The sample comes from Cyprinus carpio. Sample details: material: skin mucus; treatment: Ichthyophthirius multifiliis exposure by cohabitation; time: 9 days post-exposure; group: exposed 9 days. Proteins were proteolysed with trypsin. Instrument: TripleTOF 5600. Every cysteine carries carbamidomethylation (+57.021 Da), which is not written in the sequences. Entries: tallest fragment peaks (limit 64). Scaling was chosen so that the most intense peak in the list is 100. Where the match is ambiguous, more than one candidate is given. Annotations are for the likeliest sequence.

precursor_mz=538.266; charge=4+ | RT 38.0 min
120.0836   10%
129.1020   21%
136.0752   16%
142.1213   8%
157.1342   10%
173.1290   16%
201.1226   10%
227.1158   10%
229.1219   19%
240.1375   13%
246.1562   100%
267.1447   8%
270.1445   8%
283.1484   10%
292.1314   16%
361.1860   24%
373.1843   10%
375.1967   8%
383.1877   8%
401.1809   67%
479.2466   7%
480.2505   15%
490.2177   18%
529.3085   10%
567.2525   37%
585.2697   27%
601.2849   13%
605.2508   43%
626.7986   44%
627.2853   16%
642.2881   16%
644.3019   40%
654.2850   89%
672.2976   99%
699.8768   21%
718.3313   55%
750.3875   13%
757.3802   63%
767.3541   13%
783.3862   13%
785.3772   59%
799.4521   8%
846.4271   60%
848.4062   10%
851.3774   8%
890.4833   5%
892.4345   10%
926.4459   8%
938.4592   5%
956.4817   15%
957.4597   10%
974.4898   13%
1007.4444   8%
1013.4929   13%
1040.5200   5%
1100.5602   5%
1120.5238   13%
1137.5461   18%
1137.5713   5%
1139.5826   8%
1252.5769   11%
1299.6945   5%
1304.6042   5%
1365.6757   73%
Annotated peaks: 246.1562 = y(2); 361.1860 = y(3); 490.2177 = y(4); 605.2508 = y(5); 718.3313 = y(6); 846.4271 = y(7); 974.4898 = y(8); 1137.5461 = y(9); 1252.5769 = y(10); 626.7986 = y(10)++; 1365.6757 = y(11); 783.3862 = y(13)++; 401.1809 = b(3); 585.2697 = b(5); 672.2976 = b(6); 785.3772 = b(7); 1013.4929 = b(9); 1304.6042 = b(11); 956.4817 = y(8)-H2O; 957.4597 = y(8)-NH3; 1120.5238 = y(9)-NH3; 567.2525 = b(5)-H2O; 654.2850 = b(6)-H2O; 767.3541 = b(7)-H2O; 644.3019 = b(11)-NH3++; 373.1843 = a(3); 757.3802 = a(7); 173.1290 = SI-CO internal; 201.1226 = SI internal; 292.1314 = YQ internal; 136.0752 = Imm-Y
Best hit: RDEPSSIIDYQKIDEDAR
Confidence in the match: 0.99
Other contenders: none
Modifications: none
Chemical formula: C90H144N26O35
Cleavages seen: 13 of 17
Protein match: Annexin (LOC109062666, A0A8C1P2F6)
Organism: Cyprinus carpio
Stretches of unproven order: R1-E3, P4-S5, A17-R18